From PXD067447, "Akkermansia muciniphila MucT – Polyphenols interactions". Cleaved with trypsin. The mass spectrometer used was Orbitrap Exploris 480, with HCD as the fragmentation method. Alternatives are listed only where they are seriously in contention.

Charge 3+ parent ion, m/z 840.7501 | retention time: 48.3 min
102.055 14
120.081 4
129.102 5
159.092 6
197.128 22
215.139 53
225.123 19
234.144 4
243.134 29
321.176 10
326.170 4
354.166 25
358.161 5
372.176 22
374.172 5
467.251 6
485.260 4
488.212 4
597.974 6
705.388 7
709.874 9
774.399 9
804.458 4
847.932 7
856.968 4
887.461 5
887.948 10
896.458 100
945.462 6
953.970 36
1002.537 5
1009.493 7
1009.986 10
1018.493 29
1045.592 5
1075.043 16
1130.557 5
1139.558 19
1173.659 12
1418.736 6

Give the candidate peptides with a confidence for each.
EIELEDPFENMGAQLVREVSSK (confidence 99%)

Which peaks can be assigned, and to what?
896.458 (y16^2); 215.139 (a2); 953.970 (y17^2); 243.134 (b2); 1018.493 (y18^2); 354.166 (b3-H2O); 372.176 (b3); 1139.558 (y20^2); 225.123 (b2-H2O); 1075.043 (y19^2); 102.055 (a1); 1173.659 (y11); 1009.986 (y18-NH3^2); 887.948 (y16-NH3^2); 321.176 (y3); 774.399 (y14^2); 709.874 (y13^2); 1009.493 (y18-H2O^2); 705.388 (y6); 847.932 (y15^2); 467.251 (b4-H2O); 945.462 (y17-NH3^2); 1418.736 (y13); 1130.557 (y20-H2O^2); 129.102 (y1-H2O); 358.161 (internal LED); 1045.592 (y9); 374.172 (internal PFE); 887.461 (y16-H2O^2); 120.081 (immonium F); 488.212 (internal PFEN); 804.458 (y7); 485.260 (b4); 234.144 (y2)

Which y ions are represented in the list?
y2, y3, y6, y7, y9, y11, y13, y14, y15, y16, y17, y18, y19 and y20.

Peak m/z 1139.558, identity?
The m/z 1139.558 peak is y20^2, meaning the last 20 residues (ELEDPFENMGAQLVREVSSK), charge 2+.

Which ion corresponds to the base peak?
You are looking at y16^2 at m/z 896.458, which corresponds to the last 16 residues (PFENMGAQLVREVSSK), charge 2+.

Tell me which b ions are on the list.
b2, b3 and b4.